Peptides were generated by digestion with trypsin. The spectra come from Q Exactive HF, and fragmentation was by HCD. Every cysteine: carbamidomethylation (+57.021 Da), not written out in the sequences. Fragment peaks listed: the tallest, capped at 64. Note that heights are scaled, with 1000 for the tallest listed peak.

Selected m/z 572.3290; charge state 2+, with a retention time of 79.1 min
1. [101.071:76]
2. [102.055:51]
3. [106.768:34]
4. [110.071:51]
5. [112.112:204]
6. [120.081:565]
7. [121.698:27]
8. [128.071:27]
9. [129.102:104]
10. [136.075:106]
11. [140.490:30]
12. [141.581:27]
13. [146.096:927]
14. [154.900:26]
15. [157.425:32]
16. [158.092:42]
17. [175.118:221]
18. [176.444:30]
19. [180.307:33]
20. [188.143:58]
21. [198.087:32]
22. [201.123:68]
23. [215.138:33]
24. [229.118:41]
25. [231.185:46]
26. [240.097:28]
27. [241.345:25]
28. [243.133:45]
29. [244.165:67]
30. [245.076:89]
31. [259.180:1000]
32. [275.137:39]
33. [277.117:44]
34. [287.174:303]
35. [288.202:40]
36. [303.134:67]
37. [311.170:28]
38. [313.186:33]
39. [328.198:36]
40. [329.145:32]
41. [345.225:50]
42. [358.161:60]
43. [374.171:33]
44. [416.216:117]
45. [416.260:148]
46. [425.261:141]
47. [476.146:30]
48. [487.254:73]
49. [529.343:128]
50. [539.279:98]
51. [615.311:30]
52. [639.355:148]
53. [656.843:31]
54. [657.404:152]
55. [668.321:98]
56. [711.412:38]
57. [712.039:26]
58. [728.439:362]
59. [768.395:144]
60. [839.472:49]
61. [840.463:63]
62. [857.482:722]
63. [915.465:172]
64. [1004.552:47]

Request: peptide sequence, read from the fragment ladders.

A precursor at m/z 572.3290 with charge 2+ means a neutral mass of 1142.643 Da.

y ladder from the C-terminus, baseline water + proton = 19.018:
y1 175.118: +156.100 = R
y2 288.202: +113.084 = L/I
y3 345.225: +57.023 = G
y4 416.260: +71.035 = A
y5 529.343: +113.083 = L/I
y6 657.404: +128.061 = Q
y7 728.439: +71.035 = A
y8 857.482: +129.043 = E
y9 1004.552: +147.070 = F
MH+ exceeds the last y ion by 139.10, corresponding to L/I with the terminal +26.02

b series, read from the N-terminus, beginning at a proton (1.007):
b(n) 287.174: +286.167 = residues left unassigned
b(n) 416.216: +129.042 = E
b(n) 487.254: +71.038 = A
b(n) 615.311: +128.057 = Q

With a calculated mass of 1142.645 Da, [Delta:H(2)C(2)]-IFEAQIAGLR is the matched peptide. These steps cannot tell L from I.

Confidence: fairly high, 85%
Marked peaks: [(101.071, "Imm-Q"), (102.055, "Imm-E"), (112.112, "a1"), (120.081, "Imm-F"), (158.092, "y1-NH3"), (175.118, "y1"), (259.180, "a2"), (277.117, "int. FE"), (287.174, "b2"), (288.202, "y2"), (313.186, "int. AQI"), (328.198, "y3-NH3"), (329.145, "int. EAQ"), (345.225, "y3"), (416.216, "b3"), (416.260, "y4"), (487.254, "b4"), (529.343, "y5"), (615.311, "b5"), (657.404, "y6"), (711.412, "y7-NH3"), (728.439, "y7"), (839.472, "y8-H2O"), (840.463, "y8-NH3"), (857.482, "y8"), (1004.552, "y9")]